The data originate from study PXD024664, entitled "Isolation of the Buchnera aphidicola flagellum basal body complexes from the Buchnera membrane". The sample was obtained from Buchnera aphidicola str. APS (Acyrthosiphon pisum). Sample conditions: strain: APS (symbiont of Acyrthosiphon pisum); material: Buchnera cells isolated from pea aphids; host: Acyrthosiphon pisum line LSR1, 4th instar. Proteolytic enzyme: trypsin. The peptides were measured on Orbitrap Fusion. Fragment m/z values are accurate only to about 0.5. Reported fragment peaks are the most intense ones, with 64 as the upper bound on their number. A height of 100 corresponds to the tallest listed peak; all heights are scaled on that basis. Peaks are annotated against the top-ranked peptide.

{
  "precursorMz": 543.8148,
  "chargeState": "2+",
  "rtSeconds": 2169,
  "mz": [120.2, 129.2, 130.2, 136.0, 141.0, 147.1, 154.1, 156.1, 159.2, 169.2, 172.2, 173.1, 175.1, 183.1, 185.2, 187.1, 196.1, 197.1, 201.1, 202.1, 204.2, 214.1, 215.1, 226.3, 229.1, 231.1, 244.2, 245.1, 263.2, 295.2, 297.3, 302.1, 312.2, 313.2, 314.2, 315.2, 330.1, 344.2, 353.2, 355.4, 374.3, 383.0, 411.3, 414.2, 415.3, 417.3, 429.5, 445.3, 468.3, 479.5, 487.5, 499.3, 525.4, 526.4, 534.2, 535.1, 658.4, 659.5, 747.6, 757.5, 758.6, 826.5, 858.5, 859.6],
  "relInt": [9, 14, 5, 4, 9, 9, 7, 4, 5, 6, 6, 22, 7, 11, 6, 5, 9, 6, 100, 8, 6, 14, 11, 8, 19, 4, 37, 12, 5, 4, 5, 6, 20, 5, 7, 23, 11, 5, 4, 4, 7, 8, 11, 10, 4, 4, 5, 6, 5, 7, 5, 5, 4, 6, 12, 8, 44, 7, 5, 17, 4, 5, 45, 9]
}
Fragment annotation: 147.1 (y1), 244.2 (y2), 315.2 (y3), 414.2 (y4), 658.4 (y6), 757.5 (y7), 858.5 (y8), 229.1 (b2), 330.1 (b3), 129.2 (y1-H2O), 312.2 (b3-H2O), 411.3 (b4-H2O), 201.1 (a2), 659.5 (y6 isotope), 758.6 (y7 isotope), 859.6 (y8 isotope)
Best match: DITVIMVAPK
Confidence: 99%
Modified residues: none
Elemental formula: C49H87N11O14S
Monoisotopic mass: 1085.6155 Da
Mass error: -0.4 ppm
Matched intensity: 54%
Backbone bonds with an ion: 7 of 9
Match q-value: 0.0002
Protein: Ketol-acid reductoisomerase (NADP(+)) (ilvC, P57655)
Measured neutral mass: 1085.615 Da
Order not fixed by the main ion series: D1-I2, I5-M6